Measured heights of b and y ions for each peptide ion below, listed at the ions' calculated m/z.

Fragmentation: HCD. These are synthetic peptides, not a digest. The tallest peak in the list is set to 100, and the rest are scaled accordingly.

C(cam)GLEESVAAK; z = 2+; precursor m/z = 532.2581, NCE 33
<pre>
m/z=475.287, intensity=18, ion=y5
m/z=388.255, intensity=11, ion=y4
m/z=331.143, intensity=37, ion=b3
m/z=289.187, intensity=41, ion=y3
m/z=218.150, intensity=35, ion=y2
m/z=218.059, intensity=76, ion=b2
m/z=147.113, intensity=100, ion=y1
</pre>

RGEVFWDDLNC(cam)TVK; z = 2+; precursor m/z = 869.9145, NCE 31
<pre>
m/z=1592.716, intensity=13, ion=b13
m/z=1582.721, intensity=4, ion=y13
m/z=1493.648, intensity=11, ion=b12
m/z=1392.600, intensity=9, ion=b11
m/z=1297.588, intensity=5, ion=y10
m/z=1232.569, intensity=44, ion=b10
m/z=1150.520, intensity=5, ion=y9
m/z=1118.526, intensity=35, ion=b9
m/z=1005.442, intensity=100, ion=b8
m/z=964.440, intensity=9, ion=y8
m/z=890.416, intensity=48, ion=b7
m/z=849.413, intensity=23, ion=y7
m/z=775.389, intensity=27, ion=b6
m/z=734.387, intensity=30, ion=y6
m/z=696.804, intensity=12, ion=b11(2+)
m/z=621.302, intensity=11, ion=y5
m/z=616.788, intensity=8, ion=b10(2+)
m/z=589.309, intensity=35, ion=b5
m/z=559.767, intensity=11, ion=b9(2+)
m/z=507.260, intensity=18, ion=y4
m/z=503.225, intensity=8, ion=b8(2+)
m/z=442.241, intensity=21, ion=b4
m/z=347.229, intensity=18, ion=y3
m/z=343.172, intensity=9, ion=b3
m/z=246.181, intensity=28, ion=y2
m/z=147.113, intensity=43, ion=y1
</pre>

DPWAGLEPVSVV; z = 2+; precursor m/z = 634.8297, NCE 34
<pre>
m/z=1052.505, intensity=7, ion=b10
m/z=965.473, intensity=5, ion=b9
m/z=866.404, intensity=3, ion=b8
m/z=769.352, intensity=100, ion=b7
m/z=640.309, intensity=30, ion=b6
m/z=527.225, intensity=10, ion=b5
m/z=500.308, intensity=8, ion=y5
m/z=470.203, intensity=17, ion=b4
m/z=399.166, intensity=12, ion=b3
m/z=304.187, intensity=4, ion=y3
m/z=217.155, intensity=22, ion=y2
m/z=213.087, intensity=3, ion=b2
m/z=118.086, intensity=15, ion=y1
</pre>

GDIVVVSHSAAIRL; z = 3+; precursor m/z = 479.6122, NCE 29
<pre>
m/z=1052.621, intensity=2, ion=y10
m/z=953.553, intensity=10, ion=y9
m/z=854.484, intensity=22, ion=y8
m/z=767.452, intensity=9, ion=y7
m/z=632.890, intensity=10, ion=y12(2+)
m/z=630.393, intensity=30, ion=y6
m/z=576.348, intensity=78, ion=y11(2+)
m/z=543.361, intensity=11, ion=y5
m/z=526.814, intensity=100, ion=y10(2+)
m/z=484.277, intensity=2, ion=b5
m/z=477.280, intensity=48, ion=y9(2+)
m/z=472.324, intensity=7, ion=y4
m/z=427.746, intensity=40, ion=y8(2+)
m/z=401.287, intensity=2, ion=y3
m/z=385.208, intensity=8, ion=b4
m/z=384.230, intensity=24, ion=y7(2+)
m/z=288.203, intensity=3, ion=y2
m/z=286.140, intensity=32, ion=b3
m/z=173.056, intensity=8, ion=b2
m/z=132.102, intensity=3, ion=y1
</pre>

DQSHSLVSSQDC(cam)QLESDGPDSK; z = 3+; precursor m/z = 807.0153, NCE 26
<pre>
m/z=1472.607, intensity=7, ion=b13
m/z=1350.548, intensity=17, ion=y12
m/z=1344.548, intensity=8, ion=b12
m/z=1235.521, intensity=13, ion=y11
m/z=1184.518, intensity=25, ion=b11
m/z=1075.490, intensity=24, ion=y10
m/z=1069.491, intensity=16, ion=b10
m/z=987.411, intensity=3, ion=b18(2+)
m/z=947.432, intensity=71, ion=y9
m/z=941.432, intensity=12, ion=b9
m/z=901.386, intensity=3, ion=b16(2+)
m/z=857.870, intensity=6, ion=b15(2+)
m/z=854.400, intensity=27, ion=b8
m/z=834.348, intensity=100, ion=y8
m/z=826.839, intensity=4, ion=y15(2+)
m/z=793.349, intensity=22, ion=b14(2+)
m/z=767.368, intensity=93, ion=b7
m/z=739.807, intensity=2, ion=y13(2+)
m/z=736.807, intensity=21, ion=b13(2+)
m/z=705.305, intensity=77, ion=y7
m/z=675.778, intensity=6, ion=y12(2+)
m/z=672.778, intensity=13, ion=b12(2+)
m/z=668.300, intensity=23, ion=b6
m/z=618.273, intensity=34, ion=y6
m/z=618.264, intensity=34, ion=y11(2+)
m/z=592.763, intensity=15, ion=b11(2+)
m/z=555.216, intensity=9, ion=b5
m/z=535.249, intensity=3, ion=b10(2+)
m/z=503.246, intensity=46, ion=y5
m/z=468.184, intensity=7, ion=b4
m/z=446.225, intensity=16, ion=y4
m/z=427.704, intensity=3, ion=b8(2+)
m/z=349.172, intensity=2, ion=y3
m/z=331.125, intensity=6, ion=b3
m/z=244.093, intensity=10, ion=b2
m/z=234.145, intensity=21, ion=y2
m/z=147.113, intensity=8, ion=y1
</pre>

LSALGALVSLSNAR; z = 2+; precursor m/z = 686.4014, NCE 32
<pre>
m/z=1258.711, intensity=6, ion=y13
m/z=1171.679, intensity=8, ion=y12
m/z=1100.642, intensity=15, ion=y11
m/z=987.558, intensity=100, ion=y10
m/z=930.537, intensity=27, ion=y9
m/z=859.500, intensity=58, ion=y8
m/z=746.416, intensity=76, ion=y7
m/z=647.347, intensity=70, ion=y6
m/z=626.387, intensity=5, ion=b7
m/z=560.315, intensity=17, ion=y5
m/z=513.303, intensity=12, ion=b6
m/z=447.231, intensity=16, ion=y4
m/z=442.266, intensity=6, ion=b5
m/z=385.245, intensity=5, ion=b4
m/z=360.199, intensity=6, ion=y3
m/z=272.160, intensity=28, ion=b3
m/z=201.123, intensity=25, ion=b2
m/z=175.119, intensity=24, ion=y1
</pre>

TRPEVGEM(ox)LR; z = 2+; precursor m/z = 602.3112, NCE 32
<pre>
m/z=1029.503, intensity=11, ion=b9
m/z=946.466, intensity=100, ion=y8
m/z=916.419, intensity=21, ion=b8
m/z=849.413, intensity=6, ion=y7
m/z=769.384, intensity=47, ion=b7
m/z=720.371, intensity=23, ion=y6
m/z=640.341, intensity=8, ion=b6
m/z=621.302, intensity=16, ion=y5
m/z=583.320, intensity=14, ion=b5
m/z=564.281, intensity=3, ion=y4
m/z=484.251, intensity=29, ion=b4
m/z=473.737, intensity=49, ion=y8(2+)
m/z=458.713, intensity=11, ion=b8(2+)
m/z=435.238, intensity=14, ion=y3
m/z=385.196, intensity=6, ion=b7(2+)
m/z=355.209, intensity=3, ion=b3
m/z=288.203, intensity=10, ion=y2
m/z=258.156, intensity=98, ion=b2
m/z=175.119, intensity=46, ion=y1
</pre>

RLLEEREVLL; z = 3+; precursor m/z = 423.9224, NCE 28
<pre>
m/z=1025.574, intensity=2, ion=b8
m/z=641.362, intensity=2, ion=b5
m/z=569.833, intensity=96, ion=b9(2+)
m/z=513.291, intensity=100, ion=b8(2+)
m/z=512.319, intensity=6, ion=b4
m/z=463.756, intensity=61, ion=b7(2+)
m/z=399.235, intensity=6, ion=b6(2+)
m/z=270.192, intensity=3, ion=b2
m/z=245.186, intensity=6, ion=y2
m/z=132.102, intensity=43, ion=y1
</pre>

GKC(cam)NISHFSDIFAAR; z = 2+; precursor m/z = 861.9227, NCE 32
<pre>
m/z=1377.691, intensity=4, ion=y12
m/z=1263.648, intensity=16, ion=y11
m/z=1150.564, intensity=100, ion=y10
m/z=1146.500, intensity=6, ion=b10
m/z=1063.532, intensity=54, ion=y9
m/z=944.441, intensity=13, ion=b8
m/z=926.473, intensity=65, ion=y8
m/z=797.372, intensity=19, ion=b7
m/z=779.405, intensity=53, ion=y7
m/z=769.364, intensity=22, ion=y13(2+)
m/z=692.373, intensity=14, ion=y6
m/z=689.349, intensity=4, ion=y12(2+)
m/z=660.313, intensity=11, ion=b6
m/z=632.328, intensity=4, ion=y11(2+)
m/z=577.346, intensity=76, ion=y5
m/z=575.786, intensity=3, ion=y10(2+)
m/z=573.281, intensity=30, ion=b5
m/z=532.270, intensity=4, ion=y9(2+)
m/z=464.262, intensity=28, ion=y4
m/z=460.197, intensity=18, ion=b4
m/z=346.154, intensity=24, ion=b3
m/z=317.193, intensity=16, ion=y3
m/z=246.156, intensity=14, ion=y2
m/z=186.124, intensity=24, ion=b2
m/z=175.119, intensity=42, ion=y1
</pre>

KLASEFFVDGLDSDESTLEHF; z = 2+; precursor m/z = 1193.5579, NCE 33
<pre>
m/z=1064.453, intensity=2, ion=y9
m/z=1037.530, intensity=5, ion=b9
m/z=922.503, intensity=9, ion=b8
m/z=862.394, intensity=6, ion=y7
m/z=823.435, intensity=8, ion=b7
m/z=733.352, intensity=7, ion=y6
m/z=676.366, intensity=13, ion=b6
m/z=646.320, intensity=9, ion=y5
m/z=545.272, intensity=9, ion=y4
m/z=529.298, intensity=10, ion=b5
m/z=432.188, intensity=18, ion=y3
m/z=400.255, intensity=5, ion=b4
m/z=313.223, intensity=16, ion=b3
m/z=303.145, intensity=100, ion=y2
m/z=242.186, intensity=8, ion=b2
m/z=166.086, intensity=4, ion=y1
</pre>